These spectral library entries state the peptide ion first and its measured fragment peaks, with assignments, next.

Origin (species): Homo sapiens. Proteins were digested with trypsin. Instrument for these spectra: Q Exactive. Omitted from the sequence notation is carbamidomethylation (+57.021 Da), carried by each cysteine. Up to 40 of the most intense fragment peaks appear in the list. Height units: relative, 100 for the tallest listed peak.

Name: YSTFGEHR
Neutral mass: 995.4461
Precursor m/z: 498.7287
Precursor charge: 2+
ProductMz	rel_int %	annotation
110.071	8	imm. H
120.081	8	imm. F
129.102	10
130.086	7
136.076	100	imm. Y
147.113	12
158.092	5	y1-17
175.119	39	y1
178.086	14
205.097	5	int FG
221.129	14
223.108	25	a2
230.149	6
233.092	13	b2-18
248.160	14
251.102	8	b2
295.151	7	y2-17
312.178	45	y2
323.159	7	y5^2
334.139	9	b3-18
357.224	5
364.677	11	y6-18^2
373.682	5	y6^2
399.188	5
399.235	10
441.220	5	y3
470.309	11
481.215	6
481.314	7
525.315	5
610.404	8
638.398	30
645.310	38	y5
723.488	18
746.358	37	y6
751.482	18
797.368	5
824.539	7
833.389	37	y7
852.531	8
//
Probability: 0.99

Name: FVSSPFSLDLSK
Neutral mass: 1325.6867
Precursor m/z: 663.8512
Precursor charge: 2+
ProductMz	rel_int %	annotation
120.081	100	imm. F
129.102	2	y1-18
147.113	3	y1
187.108	2	int VS
216.134	2	y2-18
217.134	7	int PF-28
219.149	89	a2
234.145	8	y2
245.129	5	int PF
247.144	26	b2
314.150	6	int SPF-18
316.150	4	int SLD
316.166	6	b3-18
332.160	7	int SPF
334.176	4	b3
347.229	7	y3
401.182	2
419.192	3	int SSPF
427.234	2
445.245	3	int PFSL
453.750	6	y8^2
462.256	10	y4
463.218	2	int FSLD
496.256	3
514.264	2
542.260	3
560.272	17	int PFSLD
575.340	6	y5
601.297	2
645.362	2
647.303	3
673.357	3	int PFSLDL
734.336	3
760.388	2
809.439	6	y7
888.484	2	y8-18
906.494	23	y8
993.526	5	y9
1062.542	2	y10-18
1080.557	21	y10
//
Probability: 0.99